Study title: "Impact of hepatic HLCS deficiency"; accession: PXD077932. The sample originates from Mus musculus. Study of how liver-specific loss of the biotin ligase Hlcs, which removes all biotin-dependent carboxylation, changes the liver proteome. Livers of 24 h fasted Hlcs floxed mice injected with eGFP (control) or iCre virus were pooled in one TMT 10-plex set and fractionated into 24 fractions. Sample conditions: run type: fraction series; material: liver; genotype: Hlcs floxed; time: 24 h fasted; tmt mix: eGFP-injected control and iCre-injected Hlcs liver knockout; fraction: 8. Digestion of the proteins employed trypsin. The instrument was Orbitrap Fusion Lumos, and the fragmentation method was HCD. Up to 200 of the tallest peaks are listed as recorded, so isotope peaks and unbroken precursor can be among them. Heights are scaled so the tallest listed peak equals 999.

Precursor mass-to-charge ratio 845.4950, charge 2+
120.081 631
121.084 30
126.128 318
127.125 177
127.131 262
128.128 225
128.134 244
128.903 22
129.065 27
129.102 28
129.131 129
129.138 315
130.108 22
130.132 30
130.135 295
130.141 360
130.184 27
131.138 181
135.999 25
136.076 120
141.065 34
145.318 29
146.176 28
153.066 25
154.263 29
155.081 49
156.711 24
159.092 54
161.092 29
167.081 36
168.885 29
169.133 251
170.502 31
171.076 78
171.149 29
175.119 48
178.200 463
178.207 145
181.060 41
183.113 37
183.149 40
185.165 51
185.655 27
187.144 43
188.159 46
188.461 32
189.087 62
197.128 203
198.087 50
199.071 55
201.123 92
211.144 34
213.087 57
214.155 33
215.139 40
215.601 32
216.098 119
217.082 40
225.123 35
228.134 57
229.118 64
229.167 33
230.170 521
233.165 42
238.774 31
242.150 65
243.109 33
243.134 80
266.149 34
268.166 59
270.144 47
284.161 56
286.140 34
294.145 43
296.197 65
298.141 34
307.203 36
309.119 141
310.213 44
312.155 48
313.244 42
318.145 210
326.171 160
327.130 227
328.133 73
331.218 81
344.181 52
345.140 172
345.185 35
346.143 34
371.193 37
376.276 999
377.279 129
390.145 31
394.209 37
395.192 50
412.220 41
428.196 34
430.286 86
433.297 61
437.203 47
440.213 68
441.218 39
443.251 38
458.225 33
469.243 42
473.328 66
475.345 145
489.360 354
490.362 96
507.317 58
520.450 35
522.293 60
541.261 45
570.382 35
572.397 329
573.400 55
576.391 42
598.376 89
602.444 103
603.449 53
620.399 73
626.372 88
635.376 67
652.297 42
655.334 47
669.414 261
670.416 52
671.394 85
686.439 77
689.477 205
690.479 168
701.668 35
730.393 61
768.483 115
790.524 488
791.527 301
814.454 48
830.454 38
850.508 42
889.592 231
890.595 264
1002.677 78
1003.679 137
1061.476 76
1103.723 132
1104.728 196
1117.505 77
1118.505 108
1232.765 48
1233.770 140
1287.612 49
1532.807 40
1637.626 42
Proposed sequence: ESQIETLVTSLLK(tmt)
Match confidence: 99%
Alternative assignments: n/a
PTMs: a TMT 6/10/11-plex tag on K13
Calculated mass: 1688.9763 Da
Error: -0.5 ppm
Backbone bonds with an ion: 11 of 12
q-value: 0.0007
Protein: Melanoma inhibitory activity protein 2 (Mia2, Q91ZV0)
Position in protein: 858-870
Species: Mus musculus
Precursor neutral mass: 1688.975 Da
Order taken from the database: E1-S2
Peak annotations:
ion	m/z
y1	376.28
y2	489.36
y3	602.44
y4	689.48
y5	790.52
y6	889.59
y7	1002.68
y8	1103.72
y9	1232.77
b2	217.08
b3	345.14
b4	458.23
b2-H2O	199.07
b3-H2O	327.13
b4-H2O	440.21
a2	189.09
internal IET-H2O	326.17
internal IET	344.18
internal QIE	371.19
internal ETLV	443.25
tag ion	230.17
tag reporter	126.13
tag reporter	127.13
tag reporter	127.13
tag reporter	128.13
tag reporter	128.13
tag reporter	129.13
tag reporter	129.14
tag reporter	130.13
tag reporter	130.14
tag reporter	130.14
tag reporter	131.14
b3-H2O iso1	328.13
b3 iso1	346.14
y1 iso1	377.28
b4-H2O iso1	441.22
y2 iso1	490.36
y3 iso1	603.45
y4 iso1	690.48
y5 iso1	791.53